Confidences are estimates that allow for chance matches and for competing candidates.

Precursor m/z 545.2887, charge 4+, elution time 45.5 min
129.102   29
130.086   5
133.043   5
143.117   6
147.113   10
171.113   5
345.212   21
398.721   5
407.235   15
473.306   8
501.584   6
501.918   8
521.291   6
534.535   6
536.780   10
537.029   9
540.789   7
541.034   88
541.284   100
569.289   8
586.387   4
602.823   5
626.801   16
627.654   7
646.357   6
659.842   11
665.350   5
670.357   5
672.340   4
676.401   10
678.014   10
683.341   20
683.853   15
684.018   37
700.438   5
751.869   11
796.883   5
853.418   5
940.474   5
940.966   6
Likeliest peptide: KGLTYLHLDYNC(cam)NLKPTK
P(correct): 99%
Also possible: n/a
Precursor mass error: -2.1 ppm; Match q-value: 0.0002; Neutral mass: 2177.126 Da; Order taken from the database: G2-L3, T4-L6, P16-T17
Ions assigned: y1-H2O (129.102), y1-NH3 (130.086), C(cam) immonium (133.043), internal-GL-CO (143.117), y1 (147.113), internal-GL (171.113), y3 (345.212), b7-NH3++ (398.721), b7++ (407.235), y4 (473.306), y12+++ (501.584), y12+++ 13C (501.918), b9++ (521.291), precursor-H2O++++ (540.789), precursor-NH3++++ (541.034), precursor-NH3++++ 13C (541.284), y9++ (569.289), y5 (586.387), b10++ (602.823), y10++ (626.801), b11++ (659.842), b6 (676.401), b17+++ (678.014), y11++ (683.341), y17+++ (684.018), y6 (700.438), y12++ (751.869), b13++ (796.883), b14++ (853.418), y15++ (940.474)

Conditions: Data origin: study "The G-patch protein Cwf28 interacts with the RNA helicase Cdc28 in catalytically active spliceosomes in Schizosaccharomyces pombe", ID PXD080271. organism=Schizosaccharomyces pombe. The sample: strain: h- cwf28-TAP::KanMX4; genotype: Cwf28 C-terminally TAP-tagged; material: tandem affinity purification eluate from cells; treatment: bait: Cwf28-TAP; medium: YE + 5S, 32 °C; extract: tandem affinity purification, tryptic digest. Enzymatic digestion was performed using trypsin. Acquisition details: instrument LTQ Orbitrap Elite, fragmentation HCD.